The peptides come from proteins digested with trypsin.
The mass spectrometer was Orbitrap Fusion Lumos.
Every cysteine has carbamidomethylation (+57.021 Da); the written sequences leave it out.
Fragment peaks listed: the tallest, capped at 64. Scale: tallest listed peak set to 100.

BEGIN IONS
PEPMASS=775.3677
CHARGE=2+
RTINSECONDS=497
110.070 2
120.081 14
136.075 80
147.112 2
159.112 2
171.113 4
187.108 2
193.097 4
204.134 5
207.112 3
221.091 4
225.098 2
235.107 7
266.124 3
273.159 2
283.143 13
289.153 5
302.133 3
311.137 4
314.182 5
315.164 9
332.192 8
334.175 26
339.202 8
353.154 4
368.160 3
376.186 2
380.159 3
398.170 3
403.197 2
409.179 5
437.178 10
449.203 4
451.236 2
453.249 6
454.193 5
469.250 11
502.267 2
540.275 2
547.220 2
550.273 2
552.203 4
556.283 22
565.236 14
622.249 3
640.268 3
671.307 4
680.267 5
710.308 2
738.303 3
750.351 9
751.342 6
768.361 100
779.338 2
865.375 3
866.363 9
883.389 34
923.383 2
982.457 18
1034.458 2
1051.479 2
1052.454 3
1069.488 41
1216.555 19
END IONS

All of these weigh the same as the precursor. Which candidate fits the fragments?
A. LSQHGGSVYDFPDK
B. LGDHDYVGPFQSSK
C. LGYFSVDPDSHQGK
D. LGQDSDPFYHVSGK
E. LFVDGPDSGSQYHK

C, i.e. LGYFSVDPDSHQGK.

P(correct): 0.99
Explained peaks: 110.070 is imm H | 120.081 is imm F | 136.075 is imm Y | 147.112 is y1 | 171.113 is b2 | 187.108 is y2-NH3 | 193.097 is GY-CO internal | 204.134 is y2 | 207.112 is FS-CO internal | 221.091 is GY internal | 225.098 is SH internal | 235.107 is FS internal | 266.124 is HQ internal | 283.143 is YF-CO internal | 302.133 is SVD internal | 311.137 is YF internal | 314.182 is y3-H2O | 315.164 is y3-NH3 | 332.192 is y3 | 334.175 is b3 | 353.154 is SHQ internal | 368.160 is GYF internal | 380.159 is YFS-H2O internal | 398.170 is YFS internal | 437.178 is PDSH internal | 449.203 is FSVD internal | 469.250 is y4 | 556.283 is y5 | 565.236 is PDSHQ internal | 671.307 is y6 | 710.308 is y13-NH3^2 | 750.351 is y7-H2O | 751.342 is y7-NH3 | 768.361 is y7 | 865.375 is y8-H2O | 866.363 is y8-NH3 | 883.389 is y8 | 982.457 is y9 | 1051.479 is y10-H2O | 1052.454 is y10-NH3 | 1069.488 is y10 | 1216.555 is y11